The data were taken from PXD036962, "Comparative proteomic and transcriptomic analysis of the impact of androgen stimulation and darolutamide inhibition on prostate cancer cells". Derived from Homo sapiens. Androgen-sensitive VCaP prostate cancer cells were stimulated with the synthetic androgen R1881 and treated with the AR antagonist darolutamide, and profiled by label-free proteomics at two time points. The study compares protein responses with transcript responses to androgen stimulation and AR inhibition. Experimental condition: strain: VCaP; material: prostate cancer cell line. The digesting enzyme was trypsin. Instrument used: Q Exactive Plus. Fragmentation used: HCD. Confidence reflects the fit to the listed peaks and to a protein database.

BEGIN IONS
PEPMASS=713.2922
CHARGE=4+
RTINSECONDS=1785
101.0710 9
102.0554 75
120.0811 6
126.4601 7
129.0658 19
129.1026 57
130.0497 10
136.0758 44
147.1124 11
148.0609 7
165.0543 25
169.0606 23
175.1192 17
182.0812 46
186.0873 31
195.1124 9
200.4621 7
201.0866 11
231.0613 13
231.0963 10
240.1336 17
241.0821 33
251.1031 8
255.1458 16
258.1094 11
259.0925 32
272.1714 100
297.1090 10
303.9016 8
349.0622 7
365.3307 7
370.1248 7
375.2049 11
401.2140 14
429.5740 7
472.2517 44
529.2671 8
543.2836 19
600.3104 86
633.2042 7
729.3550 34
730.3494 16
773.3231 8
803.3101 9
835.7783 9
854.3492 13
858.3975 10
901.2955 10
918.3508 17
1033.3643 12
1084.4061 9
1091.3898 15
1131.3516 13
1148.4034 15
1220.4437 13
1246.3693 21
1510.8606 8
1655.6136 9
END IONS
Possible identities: {"GQC(cam)EDKDEEEKEEQEEEEGAAEPR": 0.90}
Modifications: carbamidomethylation on C3; Elemental formula: C111H172N32O54S; Calculated monoisotopic mass: 2849.1417 Da; Precursor error: -0.7 ppm; Share of listed intensity explained: 46%; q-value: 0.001; From protein: Calpain-15 (CAPN15, O75808); Position in protein: 121-144; Precursor neutral mass: 2849.140 Da; Order not shown by the fragments: G1-Q2, C3-E9, K11-E16
Assignments: 175.1192: y1+ | 272.1714: y2+ | 401.2140: y3+ | 472.2517: y4+ | 543.2836: y5+ | 600.3104: y6+ | 729.3550: y7+ | 858.3975: y8+ | 186.0873: b2+ | 1091.3898: b9+ | 1220.4437: b10+ | 255.1458: y2-NH3+ | 169.0606: b2-NH3+ | 258.1094: internal-EGA | 101.0710: imm(Q) | 102.0554: imm(E)